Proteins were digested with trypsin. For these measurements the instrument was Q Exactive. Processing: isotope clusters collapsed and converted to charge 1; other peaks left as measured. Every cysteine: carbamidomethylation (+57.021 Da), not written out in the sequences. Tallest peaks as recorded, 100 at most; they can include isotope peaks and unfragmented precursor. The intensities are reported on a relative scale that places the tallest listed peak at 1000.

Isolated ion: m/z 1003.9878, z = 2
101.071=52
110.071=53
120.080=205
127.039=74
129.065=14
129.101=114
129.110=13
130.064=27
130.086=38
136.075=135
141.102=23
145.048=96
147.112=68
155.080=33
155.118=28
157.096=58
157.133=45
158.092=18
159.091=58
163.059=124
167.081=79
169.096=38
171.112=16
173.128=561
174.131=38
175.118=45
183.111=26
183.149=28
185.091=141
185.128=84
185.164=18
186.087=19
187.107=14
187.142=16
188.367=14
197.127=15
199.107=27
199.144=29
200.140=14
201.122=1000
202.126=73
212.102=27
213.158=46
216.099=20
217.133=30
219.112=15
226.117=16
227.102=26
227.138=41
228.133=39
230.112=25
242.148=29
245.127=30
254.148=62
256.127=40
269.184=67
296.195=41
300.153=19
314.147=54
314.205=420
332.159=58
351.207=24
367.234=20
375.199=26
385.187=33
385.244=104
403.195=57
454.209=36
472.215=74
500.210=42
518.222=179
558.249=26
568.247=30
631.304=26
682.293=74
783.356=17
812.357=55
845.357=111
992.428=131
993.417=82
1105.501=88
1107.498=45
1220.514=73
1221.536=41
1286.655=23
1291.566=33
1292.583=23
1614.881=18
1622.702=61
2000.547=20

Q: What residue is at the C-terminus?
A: The residue is lysine (K).

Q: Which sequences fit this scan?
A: TVIAPSFADIFYNNCFK
Estimated probability: 99%
Lower-ranked matches: none

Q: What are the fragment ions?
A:
- F immonium, 120.08
- y(1)-H2O, 129.10
- y(1)-NH3, 130.09
- Y immonium, 136.08
- int(AP-CO), 141.10
- y(1), 147.11
- int(PS-CO), 157.10
- int(IA-CO), 157.13
- int(PS-H2O), 167.08
- int(AP), 169.10
- a(2), 173.13
- a(2) isotope, 174.13
- b(2)-H2O, 183.11
- int(PS), 185.09
- int(IA), 185.13
- int(VI-CO), 185.16
- b(2), 201.12
- b(2) isotope, 202.13
- int(VI), 213.16
- int(FA), 219.11
- int(APS), 256.13
- b(3)-H2O, 296.20
- int(ADI), 300.15
- int(PSF-H2O), 314.15
- b(3), 314.21
- int(PSF), 332.16
- b(4)-H2O, 367.23
- b(4), 385.24
- int(APSF), 403.20
- y(3), 454.21
- int(PSFAD), 518.22
- y(4), 568.25
- int(PSFADI), 631.30
- y(5), 682.29
- y(6), 845.36
- y(7), 992.43
- y(8), 1105.50
- y(10), 1291.57
- y(13), 1622.70